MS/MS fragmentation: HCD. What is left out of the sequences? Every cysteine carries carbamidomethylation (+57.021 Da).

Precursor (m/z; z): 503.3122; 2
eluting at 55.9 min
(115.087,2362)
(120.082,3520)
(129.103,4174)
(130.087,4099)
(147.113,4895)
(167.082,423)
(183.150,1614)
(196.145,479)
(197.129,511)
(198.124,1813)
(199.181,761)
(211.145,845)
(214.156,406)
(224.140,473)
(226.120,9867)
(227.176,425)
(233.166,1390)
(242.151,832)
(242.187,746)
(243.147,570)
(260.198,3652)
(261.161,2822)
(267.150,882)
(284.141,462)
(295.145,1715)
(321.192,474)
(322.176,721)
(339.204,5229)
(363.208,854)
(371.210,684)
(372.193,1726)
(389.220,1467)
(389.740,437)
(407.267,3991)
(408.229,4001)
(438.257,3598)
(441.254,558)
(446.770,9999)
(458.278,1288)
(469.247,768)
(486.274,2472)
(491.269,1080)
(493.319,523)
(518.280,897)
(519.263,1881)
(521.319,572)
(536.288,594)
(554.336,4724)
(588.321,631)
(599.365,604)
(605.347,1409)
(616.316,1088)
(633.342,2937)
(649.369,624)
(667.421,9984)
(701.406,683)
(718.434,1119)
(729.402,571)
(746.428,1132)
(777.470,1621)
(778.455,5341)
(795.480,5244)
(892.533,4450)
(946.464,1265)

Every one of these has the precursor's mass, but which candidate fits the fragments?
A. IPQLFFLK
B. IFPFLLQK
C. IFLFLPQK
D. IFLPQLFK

(A)
The matched b and y ions number 11 for A, 4 for B, 5 for C and 6 for D.

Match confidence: firm, 99%
Annotated peaks:
mz,ion
120.08,Imm-F
129.10,y1-H2O
130.09,y1-NH3
147.11,y1
183.15,a2
198.12,int(PQ-CO)
211.15,b2
214.16,int(QL-CO)
226.12,int(PQ)
233.17,int(LF-CO)
242.15,int(QL)
242.19,y2-H2O
260.20,y2
261.16,int(LF)
267.15,int(FF-CO)
295.15,int(FF)
321.19,b3-H2O
322.18,b3-NH3
339.20,b3
389.22,int(QLF)
407.27,y3
408.23,int(LFF)
438.26,y7-NH3++
446.77,y7++
486.27,int(PQLF)
521.32,int(LFFL)
536.29,int(QLFF)
554.34,y4
633.34,int(PQLFF)
667.42,y5
718.43,a6
729.40,b6-NH3
746.43,b6
778.46,y6-NH3
795.48,y6
892.53,y7